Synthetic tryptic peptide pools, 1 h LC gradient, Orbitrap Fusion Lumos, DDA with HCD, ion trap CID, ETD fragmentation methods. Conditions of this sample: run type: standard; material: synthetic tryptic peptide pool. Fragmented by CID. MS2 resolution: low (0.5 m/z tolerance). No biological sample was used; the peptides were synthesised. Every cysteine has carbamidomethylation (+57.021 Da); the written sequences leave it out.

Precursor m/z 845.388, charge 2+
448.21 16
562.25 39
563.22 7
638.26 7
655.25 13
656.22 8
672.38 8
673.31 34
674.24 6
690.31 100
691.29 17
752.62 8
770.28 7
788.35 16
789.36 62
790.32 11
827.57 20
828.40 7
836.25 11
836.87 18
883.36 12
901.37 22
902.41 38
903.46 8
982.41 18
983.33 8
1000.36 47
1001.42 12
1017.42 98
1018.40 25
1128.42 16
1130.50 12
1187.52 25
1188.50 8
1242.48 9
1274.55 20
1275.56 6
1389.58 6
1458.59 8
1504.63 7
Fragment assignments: 448.21 (y4); 562.25 (y5); 690.31 (y6); 789.36 (y7); 902.41 (y8); 1017.42 (y9); 1130.50 (y10); 1187.52 (y11); 1274.55 (y12); 638.26 (y12 2+); 1389.58 (y13); 1504.63 (y14); 673.31 (b7); 788.35 (b8); 901.37 (b9); 1000.36 (b10); 1128.42 (b11); 1242.48 (b12); 1458.59 (b14); 655.25 (b7-H2O); 770.28 (b8-H2O); 883.36 (b9-H2O); 982.41 (b10-H2O); 836.25 (parent-H2O 2+); 563.22 (y5 13C); 674.24 (b7 13C); 691.29 (y6 13C); 790.32 (y7 13C); 903.46 (y8 13C); 1001.42 (b10 13C); 1018.40 (y9 13C); 1188.50 (y11 13C); 1275.56 (y12 13C)
First choice: GQDDSGIDLVQNSEGR
Probability correct: 99%
PTMs: none; Molecular formula: C66H108N22O30; Calculated mass: 1688.7602 Da; Explained intensity: 91%; Bonds covered: 12 of 15; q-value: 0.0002; Residues whose order the peaks leave open: G1-Q2, S13-E14, G15-R16